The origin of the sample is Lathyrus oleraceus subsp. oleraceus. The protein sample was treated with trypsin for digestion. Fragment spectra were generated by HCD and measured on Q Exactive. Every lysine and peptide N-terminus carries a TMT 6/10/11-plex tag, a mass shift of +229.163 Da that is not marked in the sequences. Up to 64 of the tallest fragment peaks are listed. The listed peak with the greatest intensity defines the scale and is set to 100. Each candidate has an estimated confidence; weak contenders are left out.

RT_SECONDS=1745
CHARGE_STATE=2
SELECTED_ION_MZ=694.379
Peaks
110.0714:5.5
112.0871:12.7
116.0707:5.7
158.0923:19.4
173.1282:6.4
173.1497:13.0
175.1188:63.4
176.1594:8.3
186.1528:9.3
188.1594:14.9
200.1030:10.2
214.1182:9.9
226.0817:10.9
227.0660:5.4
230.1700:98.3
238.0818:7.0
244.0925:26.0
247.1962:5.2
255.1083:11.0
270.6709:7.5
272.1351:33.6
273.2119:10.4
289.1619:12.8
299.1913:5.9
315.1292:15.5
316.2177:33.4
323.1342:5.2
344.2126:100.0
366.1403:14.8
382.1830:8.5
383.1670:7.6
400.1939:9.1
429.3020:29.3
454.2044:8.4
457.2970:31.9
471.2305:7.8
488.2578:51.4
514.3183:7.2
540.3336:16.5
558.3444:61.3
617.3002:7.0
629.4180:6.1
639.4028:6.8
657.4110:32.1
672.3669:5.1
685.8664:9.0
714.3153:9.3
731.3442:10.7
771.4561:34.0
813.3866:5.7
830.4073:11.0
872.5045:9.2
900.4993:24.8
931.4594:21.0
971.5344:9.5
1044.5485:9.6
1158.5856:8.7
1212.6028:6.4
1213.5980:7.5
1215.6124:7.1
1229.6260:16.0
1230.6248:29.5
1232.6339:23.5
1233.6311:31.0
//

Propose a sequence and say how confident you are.
NITVNEAQNR (confidence 0.99)

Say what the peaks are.
175.1188: y1 +R | 289.1619: y2 +N | 488.2578: y4 +AQ | 617.3002: y5 +E | 731.3442: y6 +N | 830.4073: y7 +V | 931.4594: y8 +T | 1044.5485: y9 +I | 344.2126: b1 +N | 457.2970: b2 +I | 558.3444: b3 +T | 657.4110: b4 +V | 771.4561: b5 +N | 900.4993: b6 +E | 971.5344: b7 +A | 158.0923: y1-NH3 | 272.1351: y2-NH3 | 400.1939: y3-NH3 | 471.2305: y4-NH3 | 714.3153: y6-NH3 | 813.3866: y7-NH3 | 540.3336: b3-H2O | 639.4028: b4-H2O | 316.2177: a1 | 429.3020: a2 | 629.4180: a4 | 872.5045: a6 | 685.8664: parent-NH3^2+ | 200.1030: internal AQ | 214.1182: internal VN | 226.0817: internal NE-H2O | 244.0925: internal NE | 315.1292: internal NEA | 112.0871: imm. R-NH3 | 230.1700: tag ion